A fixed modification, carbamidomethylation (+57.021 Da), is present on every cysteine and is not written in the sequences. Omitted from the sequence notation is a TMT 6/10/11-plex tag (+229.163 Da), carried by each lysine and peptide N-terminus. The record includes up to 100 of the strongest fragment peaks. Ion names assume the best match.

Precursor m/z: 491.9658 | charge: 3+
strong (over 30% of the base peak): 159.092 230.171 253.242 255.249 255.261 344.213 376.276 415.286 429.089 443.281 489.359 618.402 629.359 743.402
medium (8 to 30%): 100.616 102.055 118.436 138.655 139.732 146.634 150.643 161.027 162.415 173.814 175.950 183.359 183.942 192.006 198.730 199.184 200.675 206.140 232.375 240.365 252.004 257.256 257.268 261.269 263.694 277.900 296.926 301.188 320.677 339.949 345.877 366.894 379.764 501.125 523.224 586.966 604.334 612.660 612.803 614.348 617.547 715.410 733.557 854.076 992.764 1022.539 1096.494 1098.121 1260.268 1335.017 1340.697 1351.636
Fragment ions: [(376.276, "y1 +K"), (489.359, "y2 +L"), (618.402, "y3 +E"), (344.213, "b1 +N"), (443.281, "b2 +V"), (629.359, "b3 +W"), (743.402, "b4 +N"), (301.188, "y3-NH3^2"), (415.286, "a2"), (715.410, "a4"), (102.055, "imm E"), (159.092, "imm W"), (230.171, "tag ion")]
Putative IDs:
- NVWNIELK [firm]
PTMs: only the fixed ones | Calculated mass: 1472.8757 Da | Error: -0.1 ppm | Explained intensity: 47% | Bonds covered: 7 of 7 | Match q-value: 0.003 | Organism: Cyprinodon variegatus | Order not fixed by the main ion series: none

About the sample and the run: Biological source: Cyprinodon variegatus. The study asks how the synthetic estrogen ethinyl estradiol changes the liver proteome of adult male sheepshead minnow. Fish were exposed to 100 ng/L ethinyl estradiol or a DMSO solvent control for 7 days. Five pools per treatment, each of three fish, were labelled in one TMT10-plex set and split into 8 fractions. Liver proteins extracted in urea/thiourea/CHAPS by sonication, acetone precipitated, trypsin digested, TMT10-plex labelled, pooled, high-pH reversed-phase fractionated into 8 fractions; nanoLC (EASY-nLC) ESI-MS/MS on LTQ Orbitrap Elite. The sample: run type: fraction series; material: liver; sex: male; TMT mix: 5 ethinyl estradiol 100 ng/L pools and 5 solvent control (DMSO) pools; time: 7 days exposure. Protein cleavage by trypsin. Acquired on LTQ Orbitrap Elite.